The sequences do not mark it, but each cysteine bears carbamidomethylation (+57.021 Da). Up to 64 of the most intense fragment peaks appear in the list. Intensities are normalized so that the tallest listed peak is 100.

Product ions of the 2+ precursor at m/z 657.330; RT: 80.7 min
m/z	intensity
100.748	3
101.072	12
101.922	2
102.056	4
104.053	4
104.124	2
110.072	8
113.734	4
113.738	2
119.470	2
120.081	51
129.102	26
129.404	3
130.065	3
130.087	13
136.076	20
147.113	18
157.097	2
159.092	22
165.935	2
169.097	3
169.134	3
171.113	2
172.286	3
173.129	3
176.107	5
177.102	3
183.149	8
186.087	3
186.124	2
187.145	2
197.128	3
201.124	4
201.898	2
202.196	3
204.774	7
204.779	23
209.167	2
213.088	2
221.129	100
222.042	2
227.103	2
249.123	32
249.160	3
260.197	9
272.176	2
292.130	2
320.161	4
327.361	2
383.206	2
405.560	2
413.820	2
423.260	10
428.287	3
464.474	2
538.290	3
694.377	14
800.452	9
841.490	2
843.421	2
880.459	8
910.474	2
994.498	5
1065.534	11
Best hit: TFANWGVDYLK
Estimated confidence: firm
Mods: none | Elemental formula: C63H88N14O17 | Monoisotopic mass: 1312.6452 Da | Observed mass: 1312.645 Da | Order not fixed by the main ion series: T1-F2, G6-V7
Annotated peaks: 120.081 = immonium F | 129.102 = y_1-H2O | 130.087 = y_1-NH3 | 136.076 = immonium Y | 147.113 = y_1 | 157.097 = int. GV | 159.092 = immonium W | 186.087 = int. AN | 221.129 = a_2 | 249.123 = b_2 | 260.197 = y_2 | 320.161 = b_3 | 423.260 = y_3 | 538.290 = y_4 | 694.377 = y_6 | 880.459 = y_7 | 994.498 = y_8 | 1065.534 = y_9

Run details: The sample was digested using trypsin. Data acquired on Q Exactive.